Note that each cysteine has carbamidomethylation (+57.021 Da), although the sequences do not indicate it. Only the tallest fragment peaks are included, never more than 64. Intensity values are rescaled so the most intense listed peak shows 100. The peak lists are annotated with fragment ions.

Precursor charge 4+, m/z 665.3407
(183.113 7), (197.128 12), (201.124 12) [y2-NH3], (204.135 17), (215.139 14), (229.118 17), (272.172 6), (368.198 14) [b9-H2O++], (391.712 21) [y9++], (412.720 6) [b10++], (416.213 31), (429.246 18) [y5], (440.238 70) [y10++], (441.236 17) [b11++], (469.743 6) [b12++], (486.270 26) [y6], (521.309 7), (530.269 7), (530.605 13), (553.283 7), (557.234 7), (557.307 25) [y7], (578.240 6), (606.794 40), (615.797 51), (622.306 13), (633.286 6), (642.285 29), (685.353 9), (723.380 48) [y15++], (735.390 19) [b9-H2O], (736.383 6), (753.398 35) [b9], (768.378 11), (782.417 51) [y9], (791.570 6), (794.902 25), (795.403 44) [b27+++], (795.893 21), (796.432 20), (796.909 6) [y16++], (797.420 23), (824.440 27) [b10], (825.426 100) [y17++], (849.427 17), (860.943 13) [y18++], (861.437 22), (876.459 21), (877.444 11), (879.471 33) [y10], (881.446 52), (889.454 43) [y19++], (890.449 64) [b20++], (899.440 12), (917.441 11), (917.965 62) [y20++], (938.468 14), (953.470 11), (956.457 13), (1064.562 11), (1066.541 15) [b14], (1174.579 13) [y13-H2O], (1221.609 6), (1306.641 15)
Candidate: LAGRGGPGSAGGAGFPREPSPPQAGPGGAK
ID confidence: 90%
Matched intensity: 56%; Observed mass: 2657.334 Da; Order taken from the database: L1-S9, P16-S20, P22-Q23, P26-G27, G28-K30

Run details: In terms of species, the sample is from Homo sapiens. The digesting enzyme was trypsin. These are HCD spectra.